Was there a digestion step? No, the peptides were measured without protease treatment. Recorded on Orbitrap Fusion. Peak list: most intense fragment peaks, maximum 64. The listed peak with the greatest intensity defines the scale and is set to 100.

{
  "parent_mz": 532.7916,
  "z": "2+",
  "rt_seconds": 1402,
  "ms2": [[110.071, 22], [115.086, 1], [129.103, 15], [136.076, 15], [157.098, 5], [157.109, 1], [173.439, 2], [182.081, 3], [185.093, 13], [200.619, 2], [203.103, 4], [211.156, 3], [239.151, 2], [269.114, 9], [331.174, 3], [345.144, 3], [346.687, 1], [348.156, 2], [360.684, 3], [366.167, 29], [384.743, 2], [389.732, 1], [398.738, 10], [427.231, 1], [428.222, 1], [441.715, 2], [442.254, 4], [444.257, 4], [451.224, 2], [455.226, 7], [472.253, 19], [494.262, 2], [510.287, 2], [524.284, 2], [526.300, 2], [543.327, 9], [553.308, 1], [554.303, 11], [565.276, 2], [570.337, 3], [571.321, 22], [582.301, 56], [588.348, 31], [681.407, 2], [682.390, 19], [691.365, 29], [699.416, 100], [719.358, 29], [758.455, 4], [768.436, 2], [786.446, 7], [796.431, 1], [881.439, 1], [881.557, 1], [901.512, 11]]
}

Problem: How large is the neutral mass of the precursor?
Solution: Evaluating 2 × (m/z − 1.00728) gives 1063.569 Da.

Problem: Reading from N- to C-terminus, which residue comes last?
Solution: Tyrosine, Y.

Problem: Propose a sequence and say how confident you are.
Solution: RVSEVKPSY, probability 99%

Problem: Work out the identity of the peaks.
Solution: 136.076 = immonium Y; 157.098 = internal-PS-CO; 182.081 = y1; 185.093 = internal-PS; 239.151 = b2-NH3; 269.114 = y2; 348.156 = y3-H2O; 366.167 = y3; 389.732 = b7-H2O++; 398.738 = b7++; 442.254 = b8++; 444.257 = a4; 455.226 = b4-NH3; 472.253 = b4; 494.262 = y4; 543.327 = a5; 553.308 = b5-H2O; 571.321 = b5; 681.407 = b6-H2O; 682.390 = b6-NH3; 699.416 = b6

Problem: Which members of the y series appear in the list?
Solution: y1, y2, y3 and y4.

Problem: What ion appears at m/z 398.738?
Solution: Ion b7++ is the peak at m/z 398.738: the first 7 residues (RVSEVKP), charge 2+.

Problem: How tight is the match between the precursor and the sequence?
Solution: The calculated value is m/z 532.7904, and the resulting error is +2.3 ppm.

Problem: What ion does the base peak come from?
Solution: The ion b6 gives the peak at m/z 699.416; it corresponds to the first 6 residues (RVSEVK), charge 1+.